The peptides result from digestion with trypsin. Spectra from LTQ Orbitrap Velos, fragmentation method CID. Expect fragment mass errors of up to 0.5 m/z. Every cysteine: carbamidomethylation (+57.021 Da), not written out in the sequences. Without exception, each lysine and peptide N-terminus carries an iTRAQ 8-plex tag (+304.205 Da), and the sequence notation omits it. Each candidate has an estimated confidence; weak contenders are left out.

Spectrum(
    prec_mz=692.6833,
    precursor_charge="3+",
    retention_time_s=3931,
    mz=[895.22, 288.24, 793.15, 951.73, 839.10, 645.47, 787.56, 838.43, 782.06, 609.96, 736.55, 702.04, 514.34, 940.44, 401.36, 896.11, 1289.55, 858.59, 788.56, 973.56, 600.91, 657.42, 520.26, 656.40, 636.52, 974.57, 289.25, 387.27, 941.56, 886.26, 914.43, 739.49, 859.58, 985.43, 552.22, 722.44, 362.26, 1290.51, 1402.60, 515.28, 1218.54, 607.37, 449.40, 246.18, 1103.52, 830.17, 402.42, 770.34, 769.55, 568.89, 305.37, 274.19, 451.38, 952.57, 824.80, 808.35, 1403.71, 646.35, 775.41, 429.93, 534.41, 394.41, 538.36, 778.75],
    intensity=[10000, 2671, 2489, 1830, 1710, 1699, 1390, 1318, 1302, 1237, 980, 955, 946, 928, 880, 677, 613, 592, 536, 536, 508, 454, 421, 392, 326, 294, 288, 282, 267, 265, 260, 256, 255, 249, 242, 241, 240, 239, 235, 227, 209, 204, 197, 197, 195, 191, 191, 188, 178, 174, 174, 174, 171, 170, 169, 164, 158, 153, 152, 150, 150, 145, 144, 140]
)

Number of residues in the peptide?
It contains 15 residues.

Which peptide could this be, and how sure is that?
{"GSASDW[Dioxidation]YDALCILLR": 0.90}

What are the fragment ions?
288.24 -> y(2); 362.26 -> b(1); 401.36 -> y(3); 402.42 -> y(3) iso1; 514.34 -> y(4); 515.28 -> y(4) iso1; 520.26 -> b(3); 552.22 -> b(7) 2+; 600.91 -> b(8)-H2O 2+; 607.37 -> b(4); 609.96 -> b(8) 2+; 636.52 -> b(9)-H2O 2+; 645.47 -> b(9) 2+; 656.40 -> y(5)-H2O; 657.42 -> y(5)-NH3; 702.04 -> b(10) 2+; 722.44 -> b(5); 782.06 -> b(11) 2+; 787.56 -> y(6); 788.56 -> y(6) iso1; 838.43 -> b(12) 2+; 858.59 -> y(7); 859.58 -> y(7) iso1; 895.22 -> b(13) 2+; 940.44 -> b(6); 941.56 -> b(6) iso1; 951.73 -> b(14) 2+; 973.56 -> y(8); 974.57 -> y(8) iso1; 1103.52 -> b(7); 1218.54 -> b(8); 1289.55 -> b(9); 1290.51 -> b(9) iso1; 1402.60 -> b(10); 1403.71 -> b(10) iso1

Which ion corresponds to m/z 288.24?
m/z 288.24 represents y(2), namely the last 2 residues (LR), charge 1+.

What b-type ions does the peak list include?
b1, b3, b4, b5, b6, b7, b8, b9, b10, b11, b12, b13 and b14.

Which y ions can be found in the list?
y2, y3, y4, y6, y7 and y8.